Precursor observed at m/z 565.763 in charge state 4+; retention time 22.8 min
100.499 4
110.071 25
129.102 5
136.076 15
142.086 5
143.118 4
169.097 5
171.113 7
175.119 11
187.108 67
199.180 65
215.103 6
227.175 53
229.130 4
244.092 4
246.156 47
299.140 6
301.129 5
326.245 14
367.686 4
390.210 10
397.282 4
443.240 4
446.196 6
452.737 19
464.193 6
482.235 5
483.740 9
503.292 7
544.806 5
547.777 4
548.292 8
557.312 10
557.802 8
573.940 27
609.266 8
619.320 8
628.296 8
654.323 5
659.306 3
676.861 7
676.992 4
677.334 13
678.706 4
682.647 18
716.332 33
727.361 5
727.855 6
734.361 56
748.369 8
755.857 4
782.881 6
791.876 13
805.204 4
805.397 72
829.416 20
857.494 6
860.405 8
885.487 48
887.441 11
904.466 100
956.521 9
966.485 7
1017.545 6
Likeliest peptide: DVYYHETDGTLHLGSENGPR
How sure: 0.99
Calculated monoisotopic mass: 2259.0192 Da
Intensity explained: 30%
Cleavages seen: 12 of 19
Protein: Ig protease IdeS domain-containing protein (Amuc_0646, B2UPK6)
Residues: 227-246
Organism: Akkermansia muciniphila
Neutral mass: 2259.023 Da
Residues whose order the peaks leave open: D1-V2, T7-D8, G9-L11, S15-E16, N17-P19
Peaks accounted for:
mz,ion
175.119,y1
443.240,y4
659.306,y6
716.332,y7
829.416,y8
966.485,y9
483.740,y9 2+
619.320,y12 2+
727.361,y14 2+
791.876,y15 2+
860.405,y16 2+
573.940,y16 3+
628.296,y17 3+
682.647,y18 3+
215.103,b2
782.881,y15-H2O 2+
187.108,a2
464.193,int YYH
110.071,imm H
136.076,imm Y
Probably co-isolated: LIRELMEAR, charge 2, m/z 565.82; its peaks: b2 227.175, y2 246.156, y6 748.369, b7 885.487, y7 904.466, b8 956.521, y8 1017.545

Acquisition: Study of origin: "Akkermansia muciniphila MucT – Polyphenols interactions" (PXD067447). Organism(s): Akkermansia muciniphila ATCC BAA-835. Recorded for this sample: strain: MucT (ATCC BAA-835); material: cells; medium: basal medium; treatment: vehicle control; time: 12 h. Proteolytic enzyme: trypsin. Fragmentation: HCD; instrument: Orbitrap Exploris 480.